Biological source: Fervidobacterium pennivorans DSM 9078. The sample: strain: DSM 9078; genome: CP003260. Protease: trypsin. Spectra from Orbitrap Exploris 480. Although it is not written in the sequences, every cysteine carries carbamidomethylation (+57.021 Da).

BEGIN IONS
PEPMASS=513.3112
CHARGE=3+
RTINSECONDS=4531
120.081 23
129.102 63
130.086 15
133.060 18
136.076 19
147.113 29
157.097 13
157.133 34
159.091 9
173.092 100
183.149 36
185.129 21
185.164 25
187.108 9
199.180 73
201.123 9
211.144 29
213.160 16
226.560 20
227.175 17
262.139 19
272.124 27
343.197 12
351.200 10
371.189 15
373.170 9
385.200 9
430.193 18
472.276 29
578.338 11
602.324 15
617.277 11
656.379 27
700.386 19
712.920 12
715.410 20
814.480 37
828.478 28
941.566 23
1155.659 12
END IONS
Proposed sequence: LLGVDVIKVEPLDK
How sure: 0.50
Competing matches: LLGVDVIKVEPIDK, 0.50
Neutral mass: 1536.912 Da
Peaks accounted for (top candidate): {"y1-H2O": 129.102, "y1-NH3": 130.086, "y1": 147.113, "a2": 199.180, "b2": 227.175, "y2": 262.139, "int(GVD)": 272.124, "int(GVDV)": 371.189, "y4": 472.276, "y10++": 578.338, "y12++": 656.379, "y6": 700.386, "y13++": 712.920, "y7": 828.478, "y8": 941.566, "y10": 1155.659}